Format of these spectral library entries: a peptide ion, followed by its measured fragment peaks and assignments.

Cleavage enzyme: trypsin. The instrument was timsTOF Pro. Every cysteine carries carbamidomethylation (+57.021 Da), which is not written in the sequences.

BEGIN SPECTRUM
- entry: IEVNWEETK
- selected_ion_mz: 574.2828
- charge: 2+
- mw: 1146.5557
205.096 (0.094)
215.134 (0.058) a2
243.131 (0.058) b2
248.158 (0.245) y2
251.069 (0.052)
273.134 (0.097)
277.066 (0.060)
295.099 (0.064)
298.136 (0.061)
301.126 (0.093)
310.167 (0.078)
314.201 (0.064) a3
316.141 (0.063)
326.180 (0.056)
334.172 (0.097)
340.127 (0.053)
342.166 (0.064)
343.131 (0.053)
359.191 (0.151) y3-H2O
377.213 (0.058)
380.116 (0.060)
387.655 (0.065)
391.191 (0.075)
392.188 (0.105)
393.153 (0.062)
404.180 (0.073)
411.121 (0.070)
413.141 (0.082)
414.134 (0.114)
414.196 (0.061)
427.157 (0.056)
430.168 (0.093) int. NWE
440.133 (0.062)
441.128 (0.064)
441.227 (0.084)
441.705 (0.081)
445.176 (0.216)
461.190 (0.066)
465.134 (0.053)
477.098 (0.080)
488.180 (0.067)
488.232 (0.131) y4-H2O
492.220 (0.070)
497.267 (0.056)
506.246 (0.295) y4
509.723 (0.081)
511.746 (0.068)
517.312 (0.093)
543.196 (0.061)
547.182 (0.057)
559.216 (0.078)
561.253 (0.060)
569.265 (0.053)
592.224 (0.059)
595.252 (0.137)
598.262 (0.056)
604.312 (0.070)
604.327 (0.052)
604.790 (0.098)
614.264 (0.084)
627.235 (0.083)
630.410 (0.056)
638.376 (0.054)
641.267 (0.099)
647.175 (0.062)
650.299 (0.062)
651.308 (0.100)
656.299 (0.074)
658.285 (0.182)
659.788 (0.075)
670.380 (0.080)
680.316 (0.057)
681.352 (0.054)
681.828 (0.091)
691.317 (0.059)
692.319 (0.352) y5
700.401 (0.063)
702.322 (0.079)
724.338 (0.059)
732.387 (0.059)
733.391 (0.068)
735.385 (0.054)
764.351 (0.068)
770.321 (0.184)
771.352 (0.059) b6
789.333 (0.158) y6-NH3
804.350 (0.076)
806.355 (1.000) y6
816.473 (0.086)
822.345 (0.135)
825.426 (0.054)
871.345 (0.056)
887.424 (0.230) y7-H2O
904.408 (0.056)
905.432 (0.373) y7
907.427 (0.387)
912.497 (0.066)
1017.462 (0.137) y8-NH3
1034.479 (0.203) y8
1413.641 (0.225)
END SPECTRUM
Match probability: 0.99

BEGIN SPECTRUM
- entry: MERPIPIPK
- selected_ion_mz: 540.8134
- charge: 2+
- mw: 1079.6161
243.628 (0.011)
244.164 (0.050) y2
251.117 (0.010)
257.621 (0.019)
300.184 (0.013)
306.147 (0.015)
315.159 (0.018)
339.245 (0.012)
350.216 (0.011)
352.143 (0.011)
375.166 (0.012)
400.164 (0.015) b3-NH3
417.190 (0.161) b3
421.283 (0.010)
436.299 (0.013)
451.272 (0.011)
454.301 (0.013) y4
458.251 (0.012)
468.292 (0.058)
469.219 (0.017)
496.284 (0.041) int. ERPI
497.214 (0.057) b4-NH3
514.243 (0.023) b4
532.355 (0.012)
534.303 (0.011)
562.269 (0.012)
576.319 (0.011)
599.329 (0.342) a5
599.340 (0.036)
610.297 (0.082) b5-NH3
627.326 (0.557) b5
627.464 (0.010)
629.362 (0.011)
678.435 (0.015)
679.355 (0.018)
680.393 (0.049)
696.386 (0.072) a6
706.422 (0.016)
708.385 (0.010)
723.389 (0.020)
724.378 (0.084) b6
724.401 (0.011)
725.409 (0.013)
793.474 (0.011)
795.450 (0.021)
804.515 (0.015)
809.467 (1.000) a7
812.492 (0.012)
837.464 (0.271) b7
837.570 (0.011)
866.489 (0.024)
END SPECTRUM
Match probability: 0.95

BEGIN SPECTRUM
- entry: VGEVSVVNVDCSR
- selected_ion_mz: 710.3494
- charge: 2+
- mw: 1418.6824
205.905 (0.031)
250.094 (0.030)
258.145 (0.036) a3
286.138 (0.071) b3
310.137 (0.027)
324.060 (0.028)
324.232 (0.027)
345.122 (0.030)
355.162 (0.097)
357.219 (0.073)
357.258 (0.030)
372.099 (0.032)
385.219 (0.044)
393.089 (0.040)
401.169 (0.036)
405.158 (0.039) y3-NH3
412.164 (0.037)
422.181 (0.044) y3
426.234 (0.027)
427.217 (0.027)
439.252 (0.024)
454.230 (0.056) b5-H2O
472.235 (0.047) b5
473.241 (0.048)
491.209 (0.031)
500.296 (0.027)
523.270 (0.034)
525.302 (0.026)
529.276 (0.026)
537.208 (0.166) y4
537.272 (0.033)
540.276 (0.028)
543.310 (0.038) a6
547.740 (0.030)
551.204 (0.028)
553.264 (0.033)
553.287 (0.079) b6-H2O
553.310 (0.039)
554.210 (0.024)
568.283 (0.069)
569.808 (0.033)
571.307 (0.058) b6
586.236 (0.040)
611.817 (0.025)
617.334 (0.049)
621.214 (0.024)
621.794 (0.043)
626.836 (0.040)
632.313 (0.050) y11^2
636.280 (0.129) y5
636.296 (0.037)
636.847 (0.039)
654.287 (0.040)
660.815 (0.039) y12^2
661.546 (0.025)
662.326 (0.034)
670.376 (0.065) b7
671.292 (0.033)
679.859 (0.026)
688.255 (0.033)
690.295 (0.037)
692.832 (0.097)
698.290 (0.030)
701.344 (0.114) p-H2O^2
701.833 (0.068) p-NH3^2
702.267 (0.033)
708.227 (0.031)
722.292 (0.024)
722.448 (0.024)
746.395 (0.023)
750.320 (0.184) y6
750.350 (0.041)
768.385 (0.066)
784.410 (0.095) b8
800.624 (0.031)
827.444 (0.040)
849.390 (0.724) y7
851.364 (0.055)
866.449 (0.023) b9-NH3
883.483 (0.070) b9
900.405 (0.030)
910.370 (0.024)
924.434 (0.032)
929.480 (0.029)
930.428 (0.030) y8-H2O
937.464 (0.024)
948.461 (0.435) y8
982.488 (0.026)
997.449 (0.030)
1001.530 (0.025)
1028.555 (0.027)
1035.492 (0.524) y9
1116.552 (0.027) y10-H2O
1134.560 (0.099) y10
1211.594 (0.028)
1255.672 (0.042)
1374.686 (0.143)
1418.597 (0.186)
1419.691 (1.000) p
1420.645 (0.340)
END SPECTRUM
Match probability: 0.99

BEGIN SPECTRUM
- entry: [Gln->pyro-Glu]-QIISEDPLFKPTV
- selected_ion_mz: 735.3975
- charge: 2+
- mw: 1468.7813
151.755 (0.012)
201.123 (0.022) y2-H2O
211.142 (0.025) int. PL
217.080 (0.038) int. SE
271.130 (0.023)
276.168 (0.058) int. FK
298.173 (0.031) y3-H2O
310.208 (0.028) a3
314.094 (0.030) int. SED-H2O
316.184 (0.184) y3
324.116 (0.020)
326.168 (0.053) int. DPL
327.196 (0.011)
330.168 (0.011)
332.106 (0.293) int. SED
338.205 (0.156) b3
340.213 (0.012)
345.209 (0.022)
351.713 (0.011)
358.213 (0.095) int. PLF
370.194 (0.030)
378.242 (0.014)
392.254 (0.013)
407.227 (0.147) b4-H2O
425.238 (0.098) b4
426.262 (0.014)
426.274 (0.016) y4-H2O
427.255 (0.023) y4-NH3
428.251 (0.013)
429.161 (0.038) int. SEDP
437.202 (0.035)
444.280 (0.444) y4
445.190 (0.117) int. ISED
455.218 (0.039)
458.759 (0.014) y8^2
473.237 (0.160) int. DPLF
474.254 (0.033)
486.306 (0.308) int. PLFK
489.784 (0.016)
492.279 (0.011)
500.294 (0.013)
501.233 (0.039)
508.272 (0.017)
514.250 (0.047)
524.277 (0.011)
525.236 (0.018)
526.289 (0.011)
536.270 (0.116) b5-H2O
538.332 (0.011)
542.242 (0.092)
548.786 (0.022)
555.279 (0.038)
556.301 (0.012)
573.339 (0.024) y5-H2O
574.288 (0.022)
584.275 (0.071)
591.348 (0.218) y5
601.334 (0.114)
602.280 (0.082)
623.843 (0.012)
627.334 (0.046)
635.331 (0.035)
651.300 (0.069) b6-H2O
655.334 (0.021)
661.317 (0.016)
662.323 (0.026)
666.395 (0.018)
669.304 (0.230) b6
684.401 (0.063) int. PLFKPT
689.310 (0.143)
689.336 (0.011)
698.381 (0.023)
704.432 (0.081) y6
704.466 (0.012)
749.351 (0.013)
750.355 (0.022)
766.360 (0.173) b7
783.471 (0.022) y7-H2O
784.463 (0.018) y7-NH3
797.395 (0.043)
799.436 (0.049)
801.484 (1.000) y7
801.509 (0.020)
817.403 (0.025)
818.409 (0.031)
851.448 (0.015) a8
854.414 (0.146)
879.442 (0.031) b8
914.462 (0.018)
916.510 (0.288) y8
917.545 (0.016)
1026.510 (0.046) b9
1045.551 (0.066) y9
1046.562 (0.068) y9 13C
1097.583 (0.013)
1099.533 (0.064)
1114.559 (0.012)
1132.586 (0.215) y10
1199.611 (0.036)
1251.651 (0.014) b11
END SPECTRUM
Match probability: 0.99